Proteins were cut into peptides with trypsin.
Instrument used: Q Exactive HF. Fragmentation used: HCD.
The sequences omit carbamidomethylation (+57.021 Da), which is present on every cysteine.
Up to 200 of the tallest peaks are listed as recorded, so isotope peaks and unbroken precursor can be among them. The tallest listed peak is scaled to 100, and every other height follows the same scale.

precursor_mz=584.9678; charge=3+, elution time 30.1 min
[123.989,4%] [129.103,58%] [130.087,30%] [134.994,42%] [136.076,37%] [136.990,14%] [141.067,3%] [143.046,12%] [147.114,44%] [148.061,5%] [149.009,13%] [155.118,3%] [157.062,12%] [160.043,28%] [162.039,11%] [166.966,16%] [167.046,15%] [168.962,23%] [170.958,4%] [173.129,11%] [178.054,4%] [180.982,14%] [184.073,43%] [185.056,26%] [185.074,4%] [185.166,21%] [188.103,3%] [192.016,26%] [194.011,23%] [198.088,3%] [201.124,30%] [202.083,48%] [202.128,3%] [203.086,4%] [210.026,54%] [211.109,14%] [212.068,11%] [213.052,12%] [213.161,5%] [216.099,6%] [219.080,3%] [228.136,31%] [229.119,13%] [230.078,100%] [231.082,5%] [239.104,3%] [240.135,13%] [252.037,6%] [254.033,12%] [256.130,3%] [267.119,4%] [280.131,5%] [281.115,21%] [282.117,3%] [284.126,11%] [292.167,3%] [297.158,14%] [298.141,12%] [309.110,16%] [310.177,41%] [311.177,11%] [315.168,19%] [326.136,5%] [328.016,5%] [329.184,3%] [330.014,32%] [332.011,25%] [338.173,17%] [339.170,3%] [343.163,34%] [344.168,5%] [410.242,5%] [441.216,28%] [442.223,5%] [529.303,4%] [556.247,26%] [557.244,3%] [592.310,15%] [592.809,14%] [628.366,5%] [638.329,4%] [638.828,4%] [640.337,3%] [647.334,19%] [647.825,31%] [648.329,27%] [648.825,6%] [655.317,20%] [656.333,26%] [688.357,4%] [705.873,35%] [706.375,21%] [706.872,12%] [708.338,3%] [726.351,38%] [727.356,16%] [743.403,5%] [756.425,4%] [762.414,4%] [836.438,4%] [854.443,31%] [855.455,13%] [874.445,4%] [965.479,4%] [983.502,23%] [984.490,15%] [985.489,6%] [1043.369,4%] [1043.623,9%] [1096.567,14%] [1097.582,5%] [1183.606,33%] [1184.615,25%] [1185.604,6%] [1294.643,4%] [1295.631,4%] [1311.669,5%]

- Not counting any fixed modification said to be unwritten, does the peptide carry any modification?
  Modifications to report: none.

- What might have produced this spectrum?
  NDIVQSLEKAVDMYK
Posterior probability: 99%

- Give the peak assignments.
  230.078 is b2; 129.103 is y1-18; 202.083 is a2; 147.114 is y1; 310.177 is y2; 726.351 is y6; 136.076 is imm(Y); 705.873 is y12(2+); 343.163 is b3; 1183.606 is y10; 647.825 is y11-17(2+); 228.136 is int. VQ; 854.443 is y7; 130.087 is y1-17; 201.124 is int. SL; 441.216 is y3; 648.329 is y11-17(2+)+i; 556.247 is y4; 656.333 is y11(2+); 1184.615 is y10+i; 983.502 is y8; 706.375 is y12(2+)+i; 185.166 is int. IV-28; 655.317 is y5; 315.168 is a3; 647.334 is y11-18(2+); 727.356 is y6+i; 592.310 is y10(2+); 592.809 is y10(2+)+i; 1096.567 is y9; 229.119 is int. DI; 213.052 is b2-17; 706.872 is y12(2+)+2i; 173.129 is int. SL-28; 311.177 is y2+i; 212.068 is b2-18; 648.825 is y11-17(2+)+2i; 216.099 is int. QS; 1311.669 is y11; 231.082 is b2+i; 344.168 is b3+i; 326.136 is b3-17; 213.161 is int. IV; 442.223 is y3+i; 965.479 is y8-18; 1294.643 is y11-17; 836.438 is y7-18; 762.414 is y13(2+); 203.086 is a2+i; 708.338 is y6-18; 329.184 is int. QSL; 292.167 is y2-18; 198.088 is int. QS-18; 188.103 is int. QS-28; 202.128 is int. SL+i

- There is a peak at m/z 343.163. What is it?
  The m/z 343.163 peak is b3, meaning the first 3 residues (NDI), charge 1+.

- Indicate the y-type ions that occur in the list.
  y1, y2, y3, y4, y5, y6, y7, y8, y9, y10, y11, y12 and y13.

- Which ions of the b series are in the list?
  b2 and b3.